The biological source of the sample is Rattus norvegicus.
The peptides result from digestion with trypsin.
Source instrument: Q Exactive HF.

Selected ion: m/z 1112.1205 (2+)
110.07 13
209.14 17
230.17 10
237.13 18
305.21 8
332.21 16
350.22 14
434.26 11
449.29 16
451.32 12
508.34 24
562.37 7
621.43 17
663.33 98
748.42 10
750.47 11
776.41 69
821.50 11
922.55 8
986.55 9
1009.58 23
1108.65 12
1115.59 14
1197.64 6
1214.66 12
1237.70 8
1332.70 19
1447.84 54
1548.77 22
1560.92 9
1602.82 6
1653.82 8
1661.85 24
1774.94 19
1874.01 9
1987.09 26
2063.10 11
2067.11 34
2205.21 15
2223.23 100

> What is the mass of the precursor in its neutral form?
M = (m/z − 1.00728) × 2 = 2222.226 Da.

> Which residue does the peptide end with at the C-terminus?
Lysine, symbol K.

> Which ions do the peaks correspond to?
[(2223.23, "parent+"), (663.33, "b3+"), (776.41, "b4+"), (1447.84, "y11+"), (508.34, "y2+"), (1009.58, "y7+"), (621.43, "y3+"), (1115.59, "b7+"), (451.32, "y1+"), (1108.65, "y8+"), (1214.66, "b8+"), (434.26, "b1+"), (750.47, "y4+"), (821.50, "y5+"), (748.42, "a4+"), (1560.92, "y12+"), (986.55, "b6+"), (922.55, "y6+"), (1237.70, "y9+"), (305.21, "intact tag"), (1197.64, "b8-NH3+"), (1602.82, "b12+")]

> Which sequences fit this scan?
1) [+304.2071]-ENDIPLEVSTAELGK[+304.2071]	99%